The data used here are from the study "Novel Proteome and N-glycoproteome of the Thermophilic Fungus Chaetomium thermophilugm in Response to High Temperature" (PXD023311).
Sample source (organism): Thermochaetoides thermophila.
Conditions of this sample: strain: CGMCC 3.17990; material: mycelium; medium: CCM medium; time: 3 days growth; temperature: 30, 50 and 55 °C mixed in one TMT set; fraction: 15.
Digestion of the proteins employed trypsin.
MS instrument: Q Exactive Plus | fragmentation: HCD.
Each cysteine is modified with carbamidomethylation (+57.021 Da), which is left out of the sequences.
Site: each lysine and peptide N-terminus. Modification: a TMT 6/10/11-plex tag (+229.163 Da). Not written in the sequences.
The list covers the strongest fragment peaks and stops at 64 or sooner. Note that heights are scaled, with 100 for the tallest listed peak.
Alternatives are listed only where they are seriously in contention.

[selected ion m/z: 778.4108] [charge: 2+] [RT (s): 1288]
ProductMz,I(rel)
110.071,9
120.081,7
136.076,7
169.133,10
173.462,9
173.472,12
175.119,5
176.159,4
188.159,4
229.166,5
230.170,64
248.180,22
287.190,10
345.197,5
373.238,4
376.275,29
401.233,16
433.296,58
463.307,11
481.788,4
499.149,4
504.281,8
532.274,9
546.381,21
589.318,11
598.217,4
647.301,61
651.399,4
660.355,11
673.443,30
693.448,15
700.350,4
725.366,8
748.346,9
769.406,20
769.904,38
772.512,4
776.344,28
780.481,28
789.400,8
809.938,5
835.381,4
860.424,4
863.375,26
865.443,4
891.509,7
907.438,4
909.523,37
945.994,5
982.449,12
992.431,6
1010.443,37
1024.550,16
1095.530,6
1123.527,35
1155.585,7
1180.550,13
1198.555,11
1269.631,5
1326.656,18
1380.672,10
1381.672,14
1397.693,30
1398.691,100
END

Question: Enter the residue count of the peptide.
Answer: Length: 10 residues.

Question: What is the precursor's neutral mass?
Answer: A neutral mass of 1554.807 Da follows from (m/z − 1.00728) × 2.

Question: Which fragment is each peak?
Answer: intact tag 230.170 | b4 647.301 | y2 433.296 | prec-NH3^2+ 769.904 | y6 909.523 | b7 1010.443 | b8 1123.527 | y1 376.275 | b5 776.344 | y5 780.481 | b6 863.375 | y3 546.381 | prec-H2O^2+ 769.406 | b2 401.233 | y7 1024.550 | y4 693.448 | b9 1180.550 | a7 982.449 | b1 287.190 | b3 532.274 | a5 748.346 | a3 504.281 | y8 1155.585 | y6-H2O 891.509 | immonium F 120.081 | b7-H2O 992.431 | a8 1095.530 | y9 1269.631 | a2 373.238 | a6 835.381

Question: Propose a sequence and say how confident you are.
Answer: GNMDESFIGK, 99%

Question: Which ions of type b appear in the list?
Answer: b1, b2, b3, b4, b5, b6, b7, b8 and b9.